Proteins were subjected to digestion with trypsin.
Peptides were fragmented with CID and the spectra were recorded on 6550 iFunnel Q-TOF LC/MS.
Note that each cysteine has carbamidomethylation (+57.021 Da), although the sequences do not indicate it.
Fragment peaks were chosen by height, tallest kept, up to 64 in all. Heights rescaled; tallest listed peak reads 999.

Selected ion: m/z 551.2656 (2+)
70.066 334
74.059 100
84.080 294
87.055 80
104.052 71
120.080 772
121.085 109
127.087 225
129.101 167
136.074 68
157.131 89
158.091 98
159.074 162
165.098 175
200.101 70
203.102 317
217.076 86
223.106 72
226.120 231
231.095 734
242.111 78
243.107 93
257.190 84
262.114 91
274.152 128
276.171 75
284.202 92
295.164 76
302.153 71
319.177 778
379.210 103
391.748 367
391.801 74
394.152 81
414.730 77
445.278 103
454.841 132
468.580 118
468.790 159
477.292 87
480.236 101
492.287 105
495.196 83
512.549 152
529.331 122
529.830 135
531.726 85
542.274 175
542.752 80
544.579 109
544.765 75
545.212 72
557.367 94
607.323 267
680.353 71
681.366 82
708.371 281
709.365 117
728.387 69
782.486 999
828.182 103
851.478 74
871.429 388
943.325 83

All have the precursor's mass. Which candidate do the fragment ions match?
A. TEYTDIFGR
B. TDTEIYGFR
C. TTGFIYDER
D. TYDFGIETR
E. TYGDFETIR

Pick A, TEYTDIFGR. Ion types: b and y; matched: 6 for A, 2 for B, 1 for C, 1 for D and 0 for E.

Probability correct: 99%
Annotated peaks: 74.06 = a_1 | 120.08 = F immonium | 121.09 = F immonium isotope | 136.07 = Y immonium | 158.09 = y_1-NH3 | 203.10 = a_2 | 231.10 = b_2 | 379.21 = y_3 | 492.29 = y_4 | 542.75 = prec-NH3++ | 607.32 = y_5 | 708.37 = y_6 | 871.43 = y_7